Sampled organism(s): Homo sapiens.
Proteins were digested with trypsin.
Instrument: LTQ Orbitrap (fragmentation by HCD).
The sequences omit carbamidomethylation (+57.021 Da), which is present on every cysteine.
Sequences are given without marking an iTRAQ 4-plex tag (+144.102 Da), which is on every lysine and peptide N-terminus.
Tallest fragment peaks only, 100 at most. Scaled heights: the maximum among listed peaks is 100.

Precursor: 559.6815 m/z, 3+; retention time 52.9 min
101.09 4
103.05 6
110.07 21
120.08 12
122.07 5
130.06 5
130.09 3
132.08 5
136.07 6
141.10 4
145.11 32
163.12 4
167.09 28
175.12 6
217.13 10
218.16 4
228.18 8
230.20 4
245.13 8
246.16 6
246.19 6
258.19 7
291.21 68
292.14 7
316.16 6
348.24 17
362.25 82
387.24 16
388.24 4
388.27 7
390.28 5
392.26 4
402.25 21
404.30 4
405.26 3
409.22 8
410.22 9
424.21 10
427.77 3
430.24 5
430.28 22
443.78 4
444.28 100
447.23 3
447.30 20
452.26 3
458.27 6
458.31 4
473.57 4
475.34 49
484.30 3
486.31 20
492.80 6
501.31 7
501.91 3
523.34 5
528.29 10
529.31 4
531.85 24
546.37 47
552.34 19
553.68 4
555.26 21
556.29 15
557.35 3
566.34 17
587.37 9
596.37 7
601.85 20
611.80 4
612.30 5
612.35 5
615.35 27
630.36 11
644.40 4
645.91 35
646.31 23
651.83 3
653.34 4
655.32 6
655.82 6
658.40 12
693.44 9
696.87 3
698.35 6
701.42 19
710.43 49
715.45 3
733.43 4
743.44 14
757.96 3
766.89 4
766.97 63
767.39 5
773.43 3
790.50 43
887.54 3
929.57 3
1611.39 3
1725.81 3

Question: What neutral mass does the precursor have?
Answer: 1676.023 Da, the result of (m/z minus 1.00728) times 3.

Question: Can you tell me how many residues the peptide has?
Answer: 11 amino acid residues.

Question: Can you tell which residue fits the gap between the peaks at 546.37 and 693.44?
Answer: It works out to 147.07, which fits phenylalanine (F) (residue mass 147.07).

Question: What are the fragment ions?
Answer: 444.28 [b5^2+] | 362.25 [y2] | 291.21 [y1] | 475.34 [y3] | 710.43 [y10^2+] | 546.37 [y4] | 790.50 [y6] | 645.91 [y9^2+] | 145.11 [tag ion] | 615.35 [b4] | 531.85 [y7^2+] | 402.25 [int(EK)] | 486.31 [b3] | 601.85 [b8^2+] | 701.42 [y10-H2O^2+] | 566.34 [b7^2+] | 387.24 [b2] | 658.40 [b9^2+] | 120.08 [Imm-F] | 630.36 [int(EVEK)] | 217.13 [int(PF-CO)] | 693.44 [y5] | 587.37 [y8-H2O^2+] | 245.13 [int(PF)] | 258.19 [b1] | 596.37 [y8^2+] | 501.31 [int(VEK)] | 492.80 [b6^2+] | 316.16 [int(PFA)] | 230.20 [a1] | 458.31 [a3] | 553.68 [prec-H2O^3+] | 887.54 [b5]

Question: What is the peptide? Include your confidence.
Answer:
* IEVEKPFAIAK (0.99)